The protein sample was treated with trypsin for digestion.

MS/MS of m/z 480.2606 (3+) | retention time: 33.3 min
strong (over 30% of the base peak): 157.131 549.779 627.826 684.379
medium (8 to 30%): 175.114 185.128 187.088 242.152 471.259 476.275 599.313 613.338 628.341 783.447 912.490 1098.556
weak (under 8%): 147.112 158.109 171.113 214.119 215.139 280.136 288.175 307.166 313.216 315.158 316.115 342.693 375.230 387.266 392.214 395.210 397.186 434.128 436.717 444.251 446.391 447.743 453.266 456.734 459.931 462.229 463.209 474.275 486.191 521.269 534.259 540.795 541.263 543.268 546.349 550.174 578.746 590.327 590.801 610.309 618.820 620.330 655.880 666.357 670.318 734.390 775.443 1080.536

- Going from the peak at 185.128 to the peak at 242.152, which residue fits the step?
  The gap amounts to 57.024; the matching residue is glycine (G) at residue mass 57.021.

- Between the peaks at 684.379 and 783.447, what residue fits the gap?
  Gap of 99.068 observed, consistent with residue mass 99.068 for valine (V).

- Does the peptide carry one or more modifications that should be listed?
  Nope.

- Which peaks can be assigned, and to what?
  y12^2 at 627.826, a2 at 157.131, y10^2 at 549.779, y6 at 684.379, b2 at 185.128, y5 at 613.338, y7 at 783.447, b3 at 242.152, y11^2 at 599.313, y8 at 912.490, y10 at 1098.556, internal GEE at 316.115, y12-H2O^2 at 618.820, y3 at 375.230, y10-NH3^2 at 541.263, y11-NH3^2 at 590.801, y9^2 at 521.269, y8-H2O^2 at 447.743, internal LG at 171.113, y6^2 at 342.693, internal GVG at 214.119, internal AHTS at 397.186, y10-H2O at 1080.536

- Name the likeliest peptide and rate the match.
  ALGVGEEVAHTSLR 0.99

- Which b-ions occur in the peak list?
  b2 and b3.